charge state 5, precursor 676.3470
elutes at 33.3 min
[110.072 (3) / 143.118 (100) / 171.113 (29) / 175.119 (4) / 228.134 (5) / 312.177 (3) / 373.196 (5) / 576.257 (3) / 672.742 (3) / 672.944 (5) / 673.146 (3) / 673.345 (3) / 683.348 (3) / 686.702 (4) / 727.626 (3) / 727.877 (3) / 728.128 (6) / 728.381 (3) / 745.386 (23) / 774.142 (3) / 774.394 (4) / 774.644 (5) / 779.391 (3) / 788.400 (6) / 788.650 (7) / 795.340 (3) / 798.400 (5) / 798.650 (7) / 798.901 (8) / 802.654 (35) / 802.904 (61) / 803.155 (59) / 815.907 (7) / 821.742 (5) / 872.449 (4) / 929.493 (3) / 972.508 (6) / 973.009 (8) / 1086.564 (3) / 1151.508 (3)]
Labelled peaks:
175.119	y1 +R
312.177	y2 +H
745.386	y6
373.196	y6^2
683.348	y11^2
815.907	y13^2 +HQ
872.449	y14^2 +L
972.508	y16^2 +SI
1086.564	y18^2 +DL
171.113	b2 +GL
228.134	b3 +G
143.118	a2
672.742	precursor-H2O^5
672.944	precursor-NH3^5
110.072	immonium H
673.146	precursor-NH3^5+i
673.345	precursor-NH3^5+2i
973.009	y16^2+i
Match: GLGGGEGGSHGVIQDLSILHQHVQQQPAQHHR (prob. 90%)
Modifications: none; Precursor error: +3.0 ppm; Share of listed intensity explained: 48%; Bond coverage: 10 of 31; Protein match: Zinc finger protein 281 (ZNF281, Q9Y2X9); Location: 162-193

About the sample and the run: The sample originates from Homo sapiens. Sample conditions: strain: U2OS; material: cells; extract: SUMO-modified peptides enriched; method: Q Exactive HF, fractionated; fraction: fraction 5. Peptides were fragmented with HCD.